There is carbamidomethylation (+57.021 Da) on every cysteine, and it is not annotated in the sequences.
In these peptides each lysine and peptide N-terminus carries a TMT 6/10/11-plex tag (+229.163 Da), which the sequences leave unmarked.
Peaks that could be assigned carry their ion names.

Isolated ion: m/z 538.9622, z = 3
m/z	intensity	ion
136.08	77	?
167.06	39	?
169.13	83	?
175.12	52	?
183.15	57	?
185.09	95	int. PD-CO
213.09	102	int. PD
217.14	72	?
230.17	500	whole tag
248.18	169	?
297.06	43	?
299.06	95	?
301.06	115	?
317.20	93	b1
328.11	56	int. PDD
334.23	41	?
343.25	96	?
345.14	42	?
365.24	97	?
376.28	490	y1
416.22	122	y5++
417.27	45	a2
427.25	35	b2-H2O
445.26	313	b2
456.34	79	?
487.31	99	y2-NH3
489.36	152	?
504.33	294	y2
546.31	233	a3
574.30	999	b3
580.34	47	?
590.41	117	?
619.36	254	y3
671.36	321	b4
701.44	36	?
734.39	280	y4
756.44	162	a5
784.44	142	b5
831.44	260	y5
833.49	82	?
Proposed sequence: SQEPIPDDQK
Conf.: 99%
Modified residues: only the fixed ones; Elemental formula: C64[13C]8H117N15[15N]2O24; Theoretical neutral mass: 1613.8666 Da; Precursor mass error: -1.2 ppm; Matched intensity: 75%; Bonds covered: 9 of 9; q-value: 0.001; Protein match: Protein LYRIC (MTDH, Q86UE4); Location: 415-424; Organism: Homo sapiens; Neutral mass: 1613.865 Da; Residues the ladder does not order: none

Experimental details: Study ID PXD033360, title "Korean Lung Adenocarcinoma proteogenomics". The material is from Homo sapiens. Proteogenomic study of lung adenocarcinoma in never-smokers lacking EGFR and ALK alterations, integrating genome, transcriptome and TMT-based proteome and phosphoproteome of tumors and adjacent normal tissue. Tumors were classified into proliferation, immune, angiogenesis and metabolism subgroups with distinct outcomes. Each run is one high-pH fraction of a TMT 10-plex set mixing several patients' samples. Experimental condition: material: lung tissue; clinical group: never-smoker lung adenocarcinoma without EGFR or ALK alteration; extract: tryptic peptides, high-pH reversed-phase fraction, global proteome; fraction: 11. Enzymatic digestion was performed using trypsin. The fragmentation method was HCD, and the measurements were made on Q Exactive.